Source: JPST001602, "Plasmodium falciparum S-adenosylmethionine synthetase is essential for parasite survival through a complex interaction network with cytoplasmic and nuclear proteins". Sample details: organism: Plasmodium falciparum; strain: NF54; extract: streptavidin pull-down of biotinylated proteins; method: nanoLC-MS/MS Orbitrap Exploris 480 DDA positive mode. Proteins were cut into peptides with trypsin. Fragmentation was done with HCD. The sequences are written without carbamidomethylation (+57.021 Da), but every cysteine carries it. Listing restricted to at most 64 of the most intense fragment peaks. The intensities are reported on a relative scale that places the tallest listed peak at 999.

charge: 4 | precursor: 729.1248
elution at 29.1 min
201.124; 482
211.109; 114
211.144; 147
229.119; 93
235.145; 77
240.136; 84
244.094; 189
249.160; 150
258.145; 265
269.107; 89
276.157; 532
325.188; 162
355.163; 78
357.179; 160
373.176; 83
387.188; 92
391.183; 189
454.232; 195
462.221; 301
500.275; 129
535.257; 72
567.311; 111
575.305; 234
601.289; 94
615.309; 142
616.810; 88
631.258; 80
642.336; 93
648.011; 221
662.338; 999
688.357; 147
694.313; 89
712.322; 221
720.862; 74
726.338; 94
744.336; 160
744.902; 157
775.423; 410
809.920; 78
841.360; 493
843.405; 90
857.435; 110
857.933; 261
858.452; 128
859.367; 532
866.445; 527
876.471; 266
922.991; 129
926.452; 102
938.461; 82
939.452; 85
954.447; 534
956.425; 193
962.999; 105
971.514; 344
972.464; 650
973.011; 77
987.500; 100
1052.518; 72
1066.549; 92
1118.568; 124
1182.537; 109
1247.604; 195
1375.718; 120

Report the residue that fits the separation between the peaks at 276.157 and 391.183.
The gap amounts to 115.026; the matching residue is aspartate (D) at residue mass 115.027.

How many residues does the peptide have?
25 residues in total.

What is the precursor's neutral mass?
From (m/z − 1.00728) × 4 we get 2912.470 Da.

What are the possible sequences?
EVEDKEEIPINELKENQTISLADEK
Confidence: 99%
Also possible: none in contention

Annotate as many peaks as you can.
201.124: a2+, 211.109: b2-H2O+, 211.144: int. IP, 229.119: b2+, 244.094: int. NE, 258.145: y2-H2O+, 276.157: y2+, 325.188: int. PIN, 357.179: int. INE, 373.176: y3-H2O+, 387.188: int. KEE, 391.183: y3+, 454.232: int. PINE, 462.221: y4+, 500.275: int. KEEI, 535.257: b9++, 575.305: y5+, 601.289: b5+, 615.309: y11-H2O++, 648.011: y17+++, 662.338: y6+, 688.357: y12++, 712.322: b6-H2O+, 744.902: y13++, 775.423: y7+, 841.360: b7-H2O+, 857.435: y15-H2O++, 857.933: y15-NH3++, 858.452: y8-H2O+, 859.367: b7+, 866.445: y15++, 876.471: y8+, 922.991: y16++, 954.447: b8-H2O+, 962.999: y17-NH3++, 971.514: y17++, 972.464: b8+, 987.500: y9-NH3+, 1118.568: y10+, 1247.604: y11+, 1375.718: y12+

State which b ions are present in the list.
b2, b5, b7, b8 and b9.

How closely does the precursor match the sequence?
Error +6.8 ppm vs. calculated m/z 729.1198.